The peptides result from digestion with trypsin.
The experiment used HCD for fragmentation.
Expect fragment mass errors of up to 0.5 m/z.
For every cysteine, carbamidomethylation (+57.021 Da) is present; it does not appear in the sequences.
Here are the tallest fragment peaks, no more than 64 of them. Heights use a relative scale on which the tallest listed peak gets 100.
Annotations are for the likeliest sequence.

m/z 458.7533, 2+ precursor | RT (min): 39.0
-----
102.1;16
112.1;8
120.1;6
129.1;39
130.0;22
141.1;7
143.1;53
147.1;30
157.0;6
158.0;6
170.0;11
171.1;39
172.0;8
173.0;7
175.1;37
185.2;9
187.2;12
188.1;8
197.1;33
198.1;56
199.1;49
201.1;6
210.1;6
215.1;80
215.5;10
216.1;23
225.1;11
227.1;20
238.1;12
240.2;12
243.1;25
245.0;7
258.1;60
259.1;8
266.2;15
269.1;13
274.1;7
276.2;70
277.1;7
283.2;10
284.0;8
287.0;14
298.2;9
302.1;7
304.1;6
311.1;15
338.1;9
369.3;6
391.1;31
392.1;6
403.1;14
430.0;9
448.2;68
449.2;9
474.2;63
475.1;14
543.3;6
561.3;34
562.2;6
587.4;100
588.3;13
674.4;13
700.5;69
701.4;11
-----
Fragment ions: {"y_1+ +K": 147.1, "y_2+ +E": 276.2, "y_3+ +N(deam)": 391.1, "y_4+ +G": 448.2, "y_5+ +I": 561.3, "y_6+ +L": 674.4, "b_2+ +EL": 243.1, "y_1-H2O+": 129.1, "y_5-H2O+": 543.3, "b_2-H2O+": 225.1, "a_1+": 102.1, "a_2+": 215.1, "y_3+ isotope": 392.1, "y_4+ isotope": 449.2, "y_5+ isotope": 562.2}
Peptide: ELLIGN(deam)EK
Match confidence: 0.99
Runners-up: none close
PTMs: deamidation on N6
Chemical formula: C40H69N9O15
Monoisotopic mass: 915.4913 Da
Mass error: +0.8 ppm
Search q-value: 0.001
Order taken from the database: E1-L2